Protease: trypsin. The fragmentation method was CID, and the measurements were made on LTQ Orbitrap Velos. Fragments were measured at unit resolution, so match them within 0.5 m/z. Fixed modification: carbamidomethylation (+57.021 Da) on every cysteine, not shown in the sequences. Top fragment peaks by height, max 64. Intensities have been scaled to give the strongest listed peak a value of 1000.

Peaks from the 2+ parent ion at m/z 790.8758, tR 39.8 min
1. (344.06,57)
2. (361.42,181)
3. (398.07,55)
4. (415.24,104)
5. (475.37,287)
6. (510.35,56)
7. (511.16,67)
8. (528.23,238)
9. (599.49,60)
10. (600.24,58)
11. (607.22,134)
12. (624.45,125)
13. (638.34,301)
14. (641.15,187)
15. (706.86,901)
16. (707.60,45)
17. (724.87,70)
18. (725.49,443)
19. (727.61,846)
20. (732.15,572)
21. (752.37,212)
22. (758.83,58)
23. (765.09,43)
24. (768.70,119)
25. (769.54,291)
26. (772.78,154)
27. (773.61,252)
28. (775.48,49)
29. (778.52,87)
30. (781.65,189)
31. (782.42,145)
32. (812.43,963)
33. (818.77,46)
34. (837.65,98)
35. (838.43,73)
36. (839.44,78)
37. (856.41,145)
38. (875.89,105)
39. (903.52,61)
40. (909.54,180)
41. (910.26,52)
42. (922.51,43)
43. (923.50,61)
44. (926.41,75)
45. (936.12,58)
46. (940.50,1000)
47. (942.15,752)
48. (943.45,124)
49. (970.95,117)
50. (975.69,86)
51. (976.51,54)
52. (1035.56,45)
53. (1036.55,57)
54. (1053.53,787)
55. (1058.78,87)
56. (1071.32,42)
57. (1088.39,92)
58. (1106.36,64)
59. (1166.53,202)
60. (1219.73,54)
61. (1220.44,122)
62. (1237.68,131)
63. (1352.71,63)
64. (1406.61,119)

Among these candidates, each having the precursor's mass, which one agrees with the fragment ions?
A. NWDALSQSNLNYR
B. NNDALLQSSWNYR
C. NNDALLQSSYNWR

C, sequence NNDALLQSSYNWR. Matched b and y fragment ions: 3 for A, 16 for B and 20 for C.

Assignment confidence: firm
Peak assignments: y(7) at 940.50, y(6) at 812.43, y(8) at 1053.53, y(5) at 725.49, y(4) at 638.34, b(7) at 769.54, y(3) at 475.37, b(5) at 528.23, b(7)-NH3 at 752.37, y(9) at 1166.53, b(6) at 641.15, y(2) at 361.42, b(8) at 856.41, y(10) at 1237.68, b(6)-NH3 at 624.45, b(9) at 943.45, b(11) at 1220.44, b(12) at 1406.61, b(4) at 415.24, b(8)-NH3 at 839.44, b(9)-NH3 at 926.41, b(5)-NH3 at 511.16, b(10) at 1106.36, y(11) at 1352.71, y(7)-NH3 at 923.50, b(3) at 344.06, y(8)-NH3 at 1036.55, b(5)-H2O at 510.35, y(10)-H2O at 1219.73, y(8)-H2O at 1035.56, y(7)-H2O at 922.51